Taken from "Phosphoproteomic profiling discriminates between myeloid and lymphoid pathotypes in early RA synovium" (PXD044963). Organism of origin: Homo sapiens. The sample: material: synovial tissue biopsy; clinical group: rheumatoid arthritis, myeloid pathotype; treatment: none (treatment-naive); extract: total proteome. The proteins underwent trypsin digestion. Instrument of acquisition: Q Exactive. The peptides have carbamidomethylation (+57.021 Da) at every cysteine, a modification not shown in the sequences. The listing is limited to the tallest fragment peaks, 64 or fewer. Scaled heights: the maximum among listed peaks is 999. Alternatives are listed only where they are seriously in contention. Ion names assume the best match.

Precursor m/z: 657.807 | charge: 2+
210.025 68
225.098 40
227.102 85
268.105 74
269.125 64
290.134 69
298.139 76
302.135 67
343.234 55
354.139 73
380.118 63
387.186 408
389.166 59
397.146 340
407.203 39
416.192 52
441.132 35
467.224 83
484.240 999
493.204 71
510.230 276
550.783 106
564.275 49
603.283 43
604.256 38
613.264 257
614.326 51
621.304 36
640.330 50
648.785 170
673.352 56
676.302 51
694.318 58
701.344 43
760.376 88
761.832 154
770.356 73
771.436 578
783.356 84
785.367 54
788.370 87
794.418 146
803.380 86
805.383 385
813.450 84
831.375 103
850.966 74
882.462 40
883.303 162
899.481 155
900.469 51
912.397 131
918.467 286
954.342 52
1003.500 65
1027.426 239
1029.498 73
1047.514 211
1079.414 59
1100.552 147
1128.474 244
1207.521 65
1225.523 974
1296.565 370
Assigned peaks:
290.134	y3
387.186	y4
484.240	y5
621.304	y6
805.383	y8
918.467	y9
1047.514	y10
268.105	b2
397.146	b3
510.230	b4
694.318	b6
831.375	b7
416.192	b7^2+
603.283	y6-H2O
1029.498	y10-H2O
676.302	b6-H2O
803.380	a7
Likeliest peptide: [+43.0058]-SHELPSHPPPSS
Confidence: more likely than not, 80%
Other candidates: something unlisted - less likely, 20%